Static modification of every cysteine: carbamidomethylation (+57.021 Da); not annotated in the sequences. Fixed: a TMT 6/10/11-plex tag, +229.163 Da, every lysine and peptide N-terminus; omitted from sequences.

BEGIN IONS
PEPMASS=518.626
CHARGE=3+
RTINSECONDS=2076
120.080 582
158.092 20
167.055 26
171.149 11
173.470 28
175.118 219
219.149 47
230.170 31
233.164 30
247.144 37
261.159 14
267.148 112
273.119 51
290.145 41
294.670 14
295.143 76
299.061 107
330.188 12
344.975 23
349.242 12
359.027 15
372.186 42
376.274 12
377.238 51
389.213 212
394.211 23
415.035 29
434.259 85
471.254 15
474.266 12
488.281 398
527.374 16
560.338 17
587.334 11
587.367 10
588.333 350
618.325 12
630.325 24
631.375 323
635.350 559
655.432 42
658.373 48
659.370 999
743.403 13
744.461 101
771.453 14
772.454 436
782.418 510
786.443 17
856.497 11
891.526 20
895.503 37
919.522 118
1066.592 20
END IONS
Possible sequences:
1. FGPGAIFFVVDR, 0.99
Modified residues: only the fixed ones
Monoisotopic mass: 1552.8605 Da
Share of listed intensity explained: 92%
Cleavages seen: 10 of 11
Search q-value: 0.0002
Protein: Uncharacterized protein (CTHT_0052510, G0SDP5)
Position in protein: 462-473
Species: Chaetomium thermophilum
Observed mass: 1552.856 Da
Labelled peaks:
b5 659.370
immonium F 120.080
y5 635.350
y6 782.418
b6 772.454
y4 488.281
b4 588.333
a5 631.375
y1 175.118
y3 389.213
b7 919.522
internal FF-CO 267.148
a6 744.461
b2 434.259
internal FF 295.143
y2-NH3 273.119
b1 377.238
internal FV-CO 219.149
y3-NH3 372.186
y2 290.145
y7 895.503
internal FV 247.144
cleaved tag 230.170
internal IF-CO 233.164
internal FFV 394.211
b8 1066.592
a7 891.526
y1-NH3 158.092
a4 560.338
y4-NH3 471.254
internal IF 261.159
a1 349.242
y5-NH3 618.325
Likely co-fragmented peptide: IIAQIQAIVAER, charge 3, m/z 518.66; its peaks: y4 474.266, b3 527.374, b4 655.432, y7 786.443

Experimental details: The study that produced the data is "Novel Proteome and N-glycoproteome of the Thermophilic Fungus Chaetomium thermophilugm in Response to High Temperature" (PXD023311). Source organism: Thermochaetoides thermophila. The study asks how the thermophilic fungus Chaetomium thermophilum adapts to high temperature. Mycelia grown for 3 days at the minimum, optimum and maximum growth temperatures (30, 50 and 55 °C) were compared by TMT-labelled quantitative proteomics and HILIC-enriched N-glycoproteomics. Sample conditions: strain: CGMCC 3.17990; material: mycelium; medium: CCM medium; time: 3 days growth; temperature: 30, 50 and 55 °C mixed in one TMT set; fraction: 10. Protein cleavage by trypsin. Precursors were fragmented using HCD; instrument: Q Exactive Plus.